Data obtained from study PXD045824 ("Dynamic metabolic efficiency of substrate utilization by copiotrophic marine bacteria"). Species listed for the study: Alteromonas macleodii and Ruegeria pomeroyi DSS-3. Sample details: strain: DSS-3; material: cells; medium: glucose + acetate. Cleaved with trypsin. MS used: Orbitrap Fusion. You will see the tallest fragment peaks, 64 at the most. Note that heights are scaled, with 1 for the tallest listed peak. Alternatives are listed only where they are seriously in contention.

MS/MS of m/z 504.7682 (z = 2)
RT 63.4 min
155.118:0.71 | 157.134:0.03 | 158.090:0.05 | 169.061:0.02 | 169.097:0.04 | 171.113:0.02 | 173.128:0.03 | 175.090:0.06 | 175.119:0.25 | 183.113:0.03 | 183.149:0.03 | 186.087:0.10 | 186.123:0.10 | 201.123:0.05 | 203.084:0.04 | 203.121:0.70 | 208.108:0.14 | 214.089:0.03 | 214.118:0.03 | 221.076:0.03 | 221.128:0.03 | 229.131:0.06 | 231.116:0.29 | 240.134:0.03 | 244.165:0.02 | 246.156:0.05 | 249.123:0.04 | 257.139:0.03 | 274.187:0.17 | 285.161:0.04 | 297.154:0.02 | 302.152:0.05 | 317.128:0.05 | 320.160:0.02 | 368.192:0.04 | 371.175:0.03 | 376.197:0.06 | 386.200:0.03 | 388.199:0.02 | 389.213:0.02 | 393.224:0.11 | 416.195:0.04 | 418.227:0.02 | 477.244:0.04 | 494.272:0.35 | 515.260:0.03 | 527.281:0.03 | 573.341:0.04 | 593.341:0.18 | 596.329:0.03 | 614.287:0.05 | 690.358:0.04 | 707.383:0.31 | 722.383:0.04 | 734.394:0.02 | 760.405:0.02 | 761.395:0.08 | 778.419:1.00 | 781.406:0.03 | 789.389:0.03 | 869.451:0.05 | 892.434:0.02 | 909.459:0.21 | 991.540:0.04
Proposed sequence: VMANVTFAR - secure
Modifications: none
Monoisotopic mass: 1007.5222 Da
Mass error: -0.4 ppm
Protein: Polyribonucleotide nucleotidyltransferase (pnp, Q5LN23)
Protein's organism: Ruegeria pomeroyi
Order not fixed by the main ion series: none
Interpreted peaks: y1-NH3 at 158.090, int. VT-CO at 173.128, int. MA-CO at 175.090, y1 at 175.119, int. VT-H2O at 183.113, int. AN at 186.087, int. NV-CO at 186.123, int. VT at 201.123, int. MA at 203.084, a2 at 203.121, int. NV at 214.118, int. TF-CO at 221.128, y2-NH3 at 229.131, b2 at 231.116, y2 at 246.156, int. TF at 249.123, b3 at 302.152, int. MAN at 317.128, int. TFA at 320.160, y3-NH3 at 376.197, int. ANVT at 386.200, a4 at 388.199, y3 at 393.224, b4 at 416.195, y4-NH3 at 477.244, y4 at 494.272, b5 at 515.260, y5 at 593.341, y6-NH3 at 690.358, y6 at 707.383, y7-H2O at 760.405, y7-NH3 at 761.395, y7 at 778.419, y8-NH3 at 892.434, y8 at 909.459